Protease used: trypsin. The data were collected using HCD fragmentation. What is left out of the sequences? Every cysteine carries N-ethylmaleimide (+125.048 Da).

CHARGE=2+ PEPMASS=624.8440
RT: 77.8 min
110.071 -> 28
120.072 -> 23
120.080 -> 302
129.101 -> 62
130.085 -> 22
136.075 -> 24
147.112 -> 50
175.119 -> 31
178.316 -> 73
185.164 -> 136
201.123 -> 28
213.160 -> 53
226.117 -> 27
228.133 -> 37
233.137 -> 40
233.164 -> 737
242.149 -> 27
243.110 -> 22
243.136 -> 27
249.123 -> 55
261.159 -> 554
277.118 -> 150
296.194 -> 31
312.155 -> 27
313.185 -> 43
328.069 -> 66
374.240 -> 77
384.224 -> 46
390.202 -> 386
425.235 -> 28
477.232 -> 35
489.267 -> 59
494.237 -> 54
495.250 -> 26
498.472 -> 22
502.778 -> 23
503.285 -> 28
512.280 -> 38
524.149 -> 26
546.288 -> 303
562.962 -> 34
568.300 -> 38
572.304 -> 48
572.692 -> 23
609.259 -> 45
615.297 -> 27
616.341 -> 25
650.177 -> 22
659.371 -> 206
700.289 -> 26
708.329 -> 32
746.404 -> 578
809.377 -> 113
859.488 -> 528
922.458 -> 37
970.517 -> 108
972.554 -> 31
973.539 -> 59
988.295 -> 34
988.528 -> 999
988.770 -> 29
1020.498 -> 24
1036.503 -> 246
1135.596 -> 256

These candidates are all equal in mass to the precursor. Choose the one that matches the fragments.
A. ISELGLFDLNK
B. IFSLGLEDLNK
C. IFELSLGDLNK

C, namely IFELSLGDLNK.

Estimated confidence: 0.99
Assigned peaks: y1 +K = 147.11, y3 +LN = 374.24, y4 +D = 489.27, y5 +G = 546.29, y6 +L = 659.37, y7 +S = 746.40, y8 +L = 859.49, y10 +FE = 1135.60, y10(2+) = 568.30, b2 +IF = 261.16, b3 +E = 390.20, b4 +L = 503.29, b9 = 988.53, y1-H2O = 129.10, y1-NH3 = 130.09, b5-H2O = 572.30, b9-H2O = 970.52, a2 = 233.16, internal-LS = 201.12, internal-LN = 228.13, internal-FE-CO = 249.12, internal-FE = 277.12, internal-FELS = 477.23, imm F = 120.08